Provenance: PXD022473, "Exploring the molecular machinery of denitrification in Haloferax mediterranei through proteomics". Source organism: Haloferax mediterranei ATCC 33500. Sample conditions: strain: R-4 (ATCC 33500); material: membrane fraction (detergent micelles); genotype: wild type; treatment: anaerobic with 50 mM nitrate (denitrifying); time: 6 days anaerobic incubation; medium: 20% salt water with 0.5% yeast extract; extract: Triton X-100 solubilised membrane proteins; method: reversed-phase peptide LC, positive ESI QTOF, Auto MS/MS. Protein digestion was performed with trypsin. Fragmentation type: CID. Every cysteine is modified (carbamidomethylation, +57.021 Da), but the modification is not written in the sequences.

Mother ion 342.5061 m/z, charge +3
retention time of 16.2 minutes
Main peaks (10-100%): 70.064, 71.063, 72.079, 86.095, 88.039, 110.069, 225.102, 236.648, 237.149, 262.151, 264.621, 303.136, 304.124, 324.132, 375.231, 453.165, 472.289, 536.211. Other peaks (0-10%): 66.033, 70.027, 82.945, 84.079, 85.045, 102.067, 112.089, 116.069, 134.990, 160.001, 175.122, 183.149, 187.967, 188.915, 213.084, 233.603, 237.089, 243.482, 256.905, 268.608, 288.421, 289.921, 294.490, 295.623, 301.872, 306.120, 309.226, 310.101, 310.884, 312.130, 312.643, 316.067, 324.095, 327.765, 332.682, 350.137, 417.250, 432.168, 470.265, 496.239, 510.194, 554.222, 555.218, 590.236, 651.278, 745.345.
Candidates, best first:
* DAHETPLSR (confidence 99%)
Mass error: +2.6 ppm | Share of listed intensity explained: 50% | Backbone bonds with an ion: 6 of 8 | From protein: Transcription antitermination protein (HFX_0025, I3R0K9) | Organism: Haloferax mediterranei | Residues whose order the peaks leave open: D1-H3
Peak labels: 70.064 imm. P, 86.095 imm. L/I, 88.039 a_1, 110.069 imm. H, 112.089 imm. R-NH3, 175.122 y_1, 236.648 y_4++, 262.151 y_2, 268.608 b_5-H2O++, 306.120 b_3-H2O, 324.132 b_3, 375.231 y_3, 453.165 b_4, 472.289 y_4, 536.211 b_5-H2O, 554.222 b_5, 651.278 b_6